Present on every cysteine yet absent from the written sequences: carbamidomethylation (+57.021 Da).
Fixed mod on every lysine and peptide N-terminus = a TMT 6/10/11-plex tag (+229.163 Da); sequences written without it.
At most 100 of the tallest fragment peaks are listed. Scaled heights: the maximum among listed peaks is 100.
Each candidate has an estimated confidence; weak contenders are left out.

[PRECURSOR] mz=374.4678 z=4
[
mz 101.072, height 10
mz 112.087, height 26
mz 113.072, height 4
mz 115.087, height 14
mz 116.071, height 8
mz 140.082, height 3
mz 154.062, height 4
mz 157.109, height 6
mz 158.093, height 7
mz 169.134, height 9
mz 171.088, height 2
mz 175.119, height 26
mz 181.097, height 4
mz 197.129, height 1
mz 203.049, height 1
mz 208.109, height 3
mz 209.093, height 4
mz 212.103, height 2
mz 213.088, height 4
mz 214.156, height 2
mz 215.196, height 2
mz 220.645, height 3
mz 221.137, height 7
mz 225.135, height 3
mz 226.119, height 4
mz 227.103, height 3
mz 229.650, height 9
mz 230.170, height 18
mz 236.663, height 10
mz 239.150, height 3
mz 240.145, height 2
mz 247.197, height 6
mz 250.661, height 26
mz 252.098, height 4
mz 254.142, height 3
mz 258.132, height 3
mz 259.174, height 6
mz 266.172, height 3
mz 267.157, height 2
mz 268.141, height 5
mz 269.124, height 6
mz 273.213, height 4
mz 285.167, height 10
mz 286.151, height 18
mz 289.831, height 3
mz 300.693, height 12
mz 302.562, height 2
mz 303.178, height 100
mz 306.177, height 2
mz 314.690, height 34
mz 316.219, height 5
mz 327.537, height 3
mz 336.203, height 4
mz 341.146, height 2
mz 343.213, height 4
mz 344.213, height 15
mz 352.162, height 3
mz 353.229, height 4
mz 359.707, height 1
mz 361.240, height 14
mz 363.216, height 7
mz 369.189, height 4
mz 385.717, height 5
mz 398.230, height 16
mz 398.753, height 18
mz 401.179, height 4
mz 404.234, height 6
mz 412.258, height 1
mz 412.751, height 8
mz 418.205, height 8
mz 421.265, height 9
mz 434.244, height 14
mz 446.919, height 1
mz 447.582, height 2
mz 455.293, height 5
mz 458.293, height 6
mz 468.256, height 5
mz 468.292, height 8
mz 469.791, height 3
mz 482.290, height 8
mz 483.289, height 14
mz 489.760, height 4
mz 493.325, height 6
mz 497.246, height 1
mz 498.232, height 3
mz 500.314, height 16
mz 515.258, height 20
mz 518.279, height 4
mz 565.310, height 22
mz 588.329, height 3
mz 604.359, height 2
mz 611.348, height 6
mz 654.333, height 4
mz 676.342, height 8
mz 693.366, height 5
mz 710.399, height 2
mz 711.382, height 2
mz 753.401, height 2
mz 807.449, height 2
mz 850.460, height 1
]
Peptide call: NRQPVRPDQR
Confidence: 99%
Modifications: only the fixed ones; Calculated mass: 1493.8378 Da; Intensity explained: 68%; Backbone bonds with an ion: 9 of 9; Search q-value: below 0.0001; From protein: Striated muscle-specific serine/threonine-protein kinase (Speg, Q62407); Organism: Mus musculus; Stretches of unproven order: none
Labelled peaks:
175.119 y1
303.178 y2
418.205 y3
515.258 y4
258.132 y4 2+
385.717 y6 2+
434.244 y7 2+
289.831 y7 3+
344.213 b1
500.314 b2
250.661 b2 2+
314.690 b3 2+
363.216 b4 2+
412.751 b5 2+
327.537 b6 3+
398.230 b8 3+
157.109 y1-H2O
158.093 y1-NH3
285.167 y2-H2O
286.151 y2-NH3
401.179 y3-NH3
497.246 y4-H2O
498.232 y4-NH3
654.333 y5-NH3
753.401 y6-NH3
850.460 y7-NH3
489.760 y8-NH3 2+
483.289 b2-NH3
611.348 b3-NH3
306.177 b3-NH3 2+
404.234 b5-NH3 2+
482.290 b6-NH3 2+
588.329 b8-NH3 2+
316.219 a1
169.134 internal PV-CO
197.129 internal PV
213.088 internal PD
226.119 internal QP
341.146 internal PDQ
353.229 internal PVR
369.189 internal RPD
468.256 internal VRPD
565.310 internal PVRPD
693.366 internal PVRPDQ
101.072 imm(Q)
112.087 imm(R-NH3)
230.170 whole tag

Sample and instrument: The sample derives from Mus musculus. Conditions of this sample: material: skeletal muscle. The peptides result from digestion with trypsin. MS/MS acquired on Q Exactive HF.